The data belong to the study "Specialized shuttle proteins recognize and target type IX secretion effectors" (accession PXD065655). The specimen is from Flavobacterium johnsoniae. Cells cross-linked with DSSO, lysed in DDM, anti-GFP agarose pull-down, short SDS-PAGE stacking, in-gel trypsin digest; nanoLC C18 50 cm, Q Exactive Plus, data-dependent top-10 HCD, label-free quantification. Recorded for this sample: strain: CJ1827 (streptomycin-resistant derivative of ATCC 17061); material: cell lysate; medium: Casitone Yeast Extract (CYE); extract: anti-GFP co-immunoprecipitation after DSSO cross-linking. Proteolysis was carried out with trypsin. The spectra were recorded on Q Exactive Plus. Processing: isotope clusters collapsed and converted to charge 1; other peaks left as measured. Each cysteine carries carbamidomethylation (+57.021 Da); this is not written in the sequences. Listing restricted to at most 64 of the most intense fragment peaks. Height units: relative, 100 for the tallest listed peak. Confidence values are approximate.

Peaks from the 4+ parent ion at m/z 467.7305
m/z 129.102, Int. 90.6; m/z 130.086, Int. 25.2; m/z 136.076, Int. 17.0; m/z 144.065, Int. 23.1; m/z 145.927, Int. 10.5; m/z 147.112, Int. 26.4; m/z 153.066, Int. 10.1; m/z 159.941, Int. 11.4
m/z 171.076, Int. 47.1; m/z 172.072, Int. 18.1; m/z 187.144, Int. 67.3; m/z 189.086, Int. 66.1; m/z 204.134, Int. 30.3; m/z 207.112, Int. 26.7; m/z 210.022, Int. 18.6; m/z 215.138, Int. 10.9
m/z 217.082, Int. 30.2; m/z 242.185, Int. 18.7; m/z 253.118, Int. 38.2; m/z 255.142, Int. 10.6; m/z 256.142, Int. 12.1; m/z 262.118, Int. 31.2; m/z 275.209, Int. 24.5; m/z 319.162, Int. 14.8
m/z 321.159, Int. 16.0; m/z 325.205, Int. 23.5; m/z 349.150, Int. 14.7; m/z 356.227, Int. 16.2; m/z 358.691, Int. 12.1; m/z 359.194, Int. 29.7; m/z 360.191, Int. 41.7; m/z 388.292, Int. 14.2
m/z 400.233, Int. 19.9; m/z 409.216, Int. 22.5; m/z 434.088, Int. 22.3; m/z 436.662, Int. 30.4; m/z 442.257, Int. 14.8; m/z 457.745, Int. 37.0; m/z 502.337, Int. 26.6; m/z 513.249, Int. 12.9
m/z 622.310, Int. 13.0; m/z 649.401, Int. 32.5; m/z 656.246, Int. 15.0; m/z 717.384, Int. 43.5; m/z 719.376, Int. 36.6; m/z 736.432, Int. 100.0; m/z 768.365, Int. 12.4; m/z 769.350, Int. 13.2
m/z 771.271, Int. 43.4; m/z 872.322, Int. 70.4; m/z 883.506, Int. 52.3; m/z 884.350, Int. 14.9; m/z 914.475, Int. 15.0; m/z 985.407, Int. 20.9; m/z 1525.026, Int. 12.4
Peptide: TDM(+15.99)NHAGEIFSFNLKK
Estimated confidence: 98%
Modifications: oxidation on M3
Molecular formula: C82H126N22O26S
Precursor error: -0.3 ppm
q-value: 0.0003
Protein: Peptidase S9, prolyl oligopeptidase active site domain protein (Fjoh_0636, A5FM97)
Protein's organism: Flavobacterium johnsoniae
Precursor neutral mass: 1866.893 Da
Annotated peaks: {"y(1)-18": 129.10, "y(1)-17": 130.09, "y(1)": 147.11, "a(2)": 189.09, "b(2)": 217.08, "y(2)": 275.21, "y(5)(2+)": 325.21, "internal SFN": 349.15, "internal NLK": 356.23, "y(3)": 388.29, "b(8)(2+)": 436.66, "y(7)(2+)": 442.26, "y(4)": 502.34, "y(5)": 649.40, "y(6)": 736.43, "b(8)": 872.32, "y(7)": 883.51, "b(9)": 985.41}